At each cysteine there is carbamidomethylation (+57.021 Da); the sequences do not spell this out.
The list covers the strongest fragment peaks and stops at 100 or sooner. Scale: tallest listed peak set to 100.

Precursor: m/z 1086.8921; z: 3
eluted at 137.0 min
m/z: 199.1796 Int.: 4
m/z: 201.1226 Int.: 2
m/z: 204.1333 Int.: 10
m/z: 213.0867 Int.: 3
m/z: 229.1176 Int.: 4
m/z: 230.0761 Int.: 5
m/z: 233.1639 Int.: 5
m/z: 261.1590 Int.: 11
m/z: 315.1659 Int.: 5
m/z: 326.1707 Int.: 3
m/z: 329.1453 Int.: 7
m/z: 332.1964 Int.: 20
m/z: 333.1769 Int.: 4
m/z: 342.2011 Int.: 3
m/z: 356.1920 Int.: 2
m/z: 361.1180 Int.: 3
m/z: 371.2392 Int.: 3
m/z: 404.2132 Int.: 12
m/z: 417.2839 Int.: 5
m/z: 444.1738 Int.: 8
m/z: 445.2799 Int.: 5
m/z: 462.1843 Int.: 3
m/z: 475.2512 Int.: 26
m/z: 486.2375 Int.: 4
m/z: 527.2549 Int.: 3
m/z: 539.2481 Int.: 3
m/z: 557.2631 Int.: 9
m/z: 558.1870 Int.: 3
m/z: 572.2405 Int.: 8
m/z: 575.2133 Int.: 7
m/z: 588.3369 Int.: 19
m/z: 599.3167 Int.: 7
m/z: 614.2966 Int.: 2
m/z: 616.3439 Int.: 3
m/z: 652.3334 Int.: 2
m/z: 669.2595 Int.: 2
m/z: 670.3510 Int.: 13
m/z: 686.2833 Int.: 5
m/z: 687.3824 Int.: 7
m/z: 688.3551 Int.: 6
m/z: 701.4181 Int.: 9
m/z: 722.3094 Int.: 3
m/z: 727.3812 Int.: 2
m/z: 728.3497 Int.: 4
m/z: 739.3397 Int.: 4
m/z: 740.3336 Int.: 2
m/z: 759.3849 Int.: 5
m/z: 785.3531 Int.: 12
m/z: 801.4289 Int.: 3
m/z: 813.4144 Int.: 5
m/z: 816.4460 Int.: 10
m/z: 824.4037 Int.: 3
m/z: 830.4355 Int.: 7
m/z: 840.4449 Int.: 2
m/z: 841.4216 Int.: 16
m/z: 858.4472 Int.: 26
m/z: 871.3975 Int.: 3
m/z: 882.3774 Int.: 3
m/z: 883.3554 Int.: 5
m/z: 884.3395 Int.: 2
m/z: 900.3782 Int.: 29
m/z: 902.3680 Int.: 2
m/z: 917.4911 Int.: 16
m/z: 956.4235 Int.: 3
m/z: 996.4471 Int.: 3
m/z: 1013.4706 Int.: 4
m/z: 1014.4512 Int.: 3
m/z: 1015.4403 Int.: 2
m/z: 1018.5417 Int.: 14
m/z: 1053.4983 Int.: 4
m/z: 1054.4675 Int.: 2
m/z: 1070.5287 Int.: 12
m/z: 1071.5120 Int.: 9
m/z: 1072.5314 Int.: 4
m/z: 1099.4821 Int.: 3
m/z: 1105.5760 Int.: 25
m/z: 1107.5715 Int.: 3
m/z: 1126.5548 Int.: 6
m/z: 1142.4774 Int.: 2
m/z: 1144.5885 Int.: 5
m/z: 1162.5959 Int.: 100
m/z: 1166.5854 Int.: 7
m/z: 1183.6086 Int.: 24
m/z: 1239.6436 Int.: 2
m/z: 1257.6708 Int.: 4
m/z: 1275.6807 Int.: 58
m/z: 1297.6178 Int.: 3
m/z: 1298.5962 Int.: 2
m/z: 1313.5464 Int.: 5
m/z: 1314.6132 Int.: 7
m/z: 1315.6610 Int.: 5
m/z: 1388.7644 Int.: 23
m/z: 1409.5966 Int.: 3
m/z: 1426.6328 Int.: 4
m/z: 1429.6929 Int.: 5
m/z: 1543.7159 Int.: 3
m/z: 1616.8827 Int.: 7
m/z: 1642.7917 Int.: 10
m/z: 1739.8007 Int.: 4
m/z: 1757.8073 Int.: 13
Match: IFAIGNAGNPDIMDNVDIIIGSTTDIIAAEGK, probability 99%
Source protein: Urease subunit alpha (ureC, P67403); Neutral mass: 3257.654 Da; Termini: one end was not made by the enzyme
Fragment assignments: 201.12 internal DI-CO | 204.13 y2 | 213.09 internal PD | 229.12 internal DI | 230.08 internal DN | 233.16 a2 | 261.16 b2 | 315.17 y3-H2O | 326.17 internal PDI | 329.15 internal DNV | 332.20 b3 | 333.18 y3 | 342.20 internal DII | 356.19 internal AIGN | 361.12 internal MDN | 404.21 y4 | 417.28 a4 | 444.17 internal DNVD | 445.28 b4 | 475.25 y5 | 572.24 internal PDIMD | 588.34 y6 | 599.32 b6-NH3 | 616.34 b6 | 670.35 b7-NH3 | 686.28 internal PDIMDN | 687.38 b7 | 701.42 y7 | 727.38 b8-NH3 | 816.45 y8 | 840.44 b9-H2O | 841.42 b9-NH3 | 858.45 b9 | 917.49 y9 | 1018.54 y10 | 1053.50 b11-NH3 | 1070.53 b11 | 1105.58 y11 | 1144.59 y12-H2O | 1162.60 y12 | 1166.59 b12-NH3 | 1183.61 b12 | 1257.67 y13-H2O | 1275.68 y13 | 1297.62 b13-NH3 | 1388.76 y14 | 1429.69 b14 | 1543.72 b15 | 1616.88 y16 | 1642.79 b16 | 1739.80 b17-H2O | 1757.81 b17

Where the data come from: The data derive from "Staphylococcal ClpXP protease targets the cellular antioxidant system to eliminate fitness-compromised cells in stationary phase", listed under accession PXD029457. In terms of species, the sample is from Staphylococcus aureus. Digestion enzyme: trypsin. The mass spectrometer used for acquisition was Orbitrap Fusion Lumos.